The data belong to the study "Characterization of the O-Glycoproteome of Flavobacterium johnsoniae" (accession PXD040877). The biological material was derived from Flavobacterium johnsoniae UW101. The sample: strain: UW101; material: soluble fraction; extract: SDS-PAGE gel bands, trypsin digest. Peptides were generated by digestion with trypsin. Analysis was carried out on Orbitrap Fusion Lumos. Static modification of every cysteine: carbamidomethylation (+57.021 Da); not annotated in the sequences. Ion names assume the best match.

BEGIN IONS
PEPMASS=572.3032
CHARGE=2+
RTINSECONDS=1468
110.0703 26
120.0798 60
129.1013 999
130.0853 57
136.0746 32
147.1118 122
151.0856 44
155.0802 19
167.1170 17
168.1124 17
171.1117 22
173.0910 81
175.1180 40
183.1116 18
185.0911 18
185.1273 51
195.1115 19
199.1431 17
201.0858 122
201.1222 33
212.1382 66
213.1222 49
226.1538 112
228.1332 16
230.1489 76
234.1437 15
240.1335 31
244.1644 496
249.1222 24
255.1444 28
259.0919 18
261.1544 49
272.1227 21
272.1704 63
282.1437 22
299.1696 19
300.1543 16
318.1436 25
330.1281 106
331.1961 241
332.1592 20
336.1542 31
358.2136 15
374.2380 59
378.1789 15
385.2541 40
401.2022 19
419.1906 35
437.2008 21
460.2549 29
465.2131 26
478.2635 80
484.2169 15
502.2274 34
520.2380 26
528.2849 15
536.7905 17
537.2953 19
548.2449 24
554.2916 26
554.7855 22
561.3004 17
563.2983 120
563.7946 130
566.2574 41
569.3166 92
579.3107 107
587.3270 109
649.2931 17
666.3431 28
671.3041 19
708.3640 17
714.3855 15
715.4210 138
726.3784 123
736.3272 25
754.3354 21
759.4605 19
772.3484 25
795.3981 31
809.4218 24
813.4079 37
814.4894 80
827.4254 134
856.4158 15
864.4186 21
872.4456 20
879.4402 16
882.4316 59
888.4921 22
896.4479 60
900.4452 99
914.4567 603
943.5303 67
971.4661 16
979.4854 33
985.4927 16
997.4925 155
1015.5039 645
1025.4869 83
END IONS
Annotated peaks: {"147.1118": "y1", "244.1644": "y2", "331.1961": "y3", "478.2635": "y4", "579.3107": "y5", "726.3784": "y6", "827.4254": "y7", "914.4567": "y8", "1015.5039": "y9", "230.1489": "b2", "666.3431": "b6", "813.4079": "b7", "900.4452": "b8", "997.4925": "b9", "129.1013": "y1-H2O", "130.0853": "y1-NH3", "226.1538": "y2-H2O", "460.2549": "y4-H2O", "561.3004": "y5-H2O", "708.3640": "y6-H2O", "809.4218": "y7-H2O", "896.4479": "y8-H2O", "212.1382": "b2-H2O", "213.1222": "b2-NH3", "299.1696": "b3-H2O", "300.1543": "b3-NH3", "401.2022": "b4-NH3", "795.3981": "b7-H2O", "882.4316": "b8-H2O", "979.4854": "b9-H2O", "872.4456": "a8", "563.2983": "precursor-H2O++", "563.7946": "precursor-NH3++", "185.0911": "int SP", "249.1222": "int TF", "318.1436": "int STF-H2O", "332.1592": "int FSP", "336.1542": "int STF", "437.2008": "int TSTF", "120.0798": "F immonium"}
Candidate peptides:
* KTSTFTFSPK	0.99
PTMs: none
Elemental formula: C53H82N12O16
Explained intensity: 70%
Bonds covered: 9 of 9
Source protein: Outer membrane protein beta-barrel domain-containing protein (Fjoh_1517, A5FJR6)
Protein positions: 44-53
Organism: Flavobacterium johnsoniae
Observed mass: 1142.592 Da
Order taken from the database: none